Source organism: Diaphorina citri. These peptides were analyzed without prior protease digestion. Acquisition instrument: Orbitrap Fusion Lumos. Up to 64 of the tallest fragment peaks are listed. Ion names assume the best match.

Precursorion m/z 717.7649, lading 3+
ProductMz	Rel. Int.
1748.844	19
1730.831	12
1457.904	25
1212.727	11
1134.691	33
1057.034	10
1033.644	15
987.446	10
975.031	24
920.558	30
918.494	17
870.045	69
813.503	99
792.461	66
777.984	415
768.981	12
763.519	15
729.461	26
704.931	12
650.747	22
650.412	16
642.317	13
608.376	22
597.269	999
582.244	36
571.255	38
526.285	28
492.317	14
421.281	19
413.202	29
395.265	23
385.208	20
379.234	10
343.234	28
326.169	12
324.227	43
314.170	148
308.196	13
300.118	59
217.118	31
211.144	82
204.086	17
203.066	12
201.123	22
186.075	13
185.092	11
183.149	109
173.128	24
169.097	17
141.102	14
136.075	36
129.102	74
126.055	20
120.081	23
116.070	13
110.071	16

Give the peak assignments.
| m/z | ion |
|---|---|
| 343.234 | y3+ |
| 608.376 | y6+ |
| 792.461 | y8+ |
| 920.558 | y9+ |
| 1033.644 | y10+ |
| 1134.691 | y11+ |
| 1457.904 | y14+ |
| 729.461 | y14++ |
| 777.984 | y15++ |
| 813.503 | y16++ |
| 870.045 | y17++ |
| 650.412 | y19+++ |
| 203.066 | b2+ |
| 300.118 | b3+ |
| 413.202 | b4+ |
| 526.285 | b5+ |
| 129.102 | y1-H2O+ |
| 768.981 | y15-H2O++ |
| 385.208 | a4+ |
| 308.196 | int(PPL) |
| 324.227 | int(PIL) |
| 326.169 | int(DPI) |
| 379.234 | int(LAPP) |
| 395.265 | int(PILA) |
| 421.281 | int(PPLI) |
| 492.317 | int(PILAP) |
| 650.747 | y19+++ M+1 |

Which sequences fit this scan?
#1 SDPILAPPLITIKPSPPAPVK (almost certain)